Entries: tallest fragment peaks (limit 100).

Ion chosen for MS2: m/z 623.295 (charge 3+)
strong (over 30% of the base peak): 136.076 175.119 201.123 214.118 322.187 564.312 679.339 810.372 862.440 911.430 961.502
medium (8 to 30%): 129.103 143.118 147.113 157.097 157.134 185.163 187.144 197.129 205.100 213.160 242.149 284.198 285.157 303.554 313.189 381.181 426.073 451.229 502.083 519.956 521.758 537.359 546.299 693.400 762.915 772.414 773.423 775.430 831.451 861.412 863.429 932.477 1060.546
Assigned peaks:
m/z 175.119: y1
m/z 201.123: internal-SL
m/z 214.118: b2
m/z 285.157: b3
m/z 322.187: y2
m/z 451.229: y3
m/z 546.299: y4-H2O
m/z 564.312: y4
m/z 679.339: y5
m/z 810.372: y6
m/z 911.430: y7
What it could be:
1. VNALDEDSLTMDLEFR 99%
Mods: none
Formula: C79H126N20O30S
Bonds covered: 9 of 15
Source protein: Secreted phosphoprotein 24 (SPP2, Q27967)
Protein positions: 65-80
Protein's organism: Bos taurus
Order not fixed by the main ion series: V1-N2, L4-L9

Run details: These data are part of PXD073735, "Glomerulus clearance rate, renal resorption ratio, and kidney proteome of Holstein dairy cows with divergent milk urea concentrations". The sample was obtained from Bos taurus. Sample details: strain: German Holstein; material: kidney cortex and medulla; medium: total mixed ration, 15% crude protein. The digestion used trypsin. Measured on Q Exactive HF.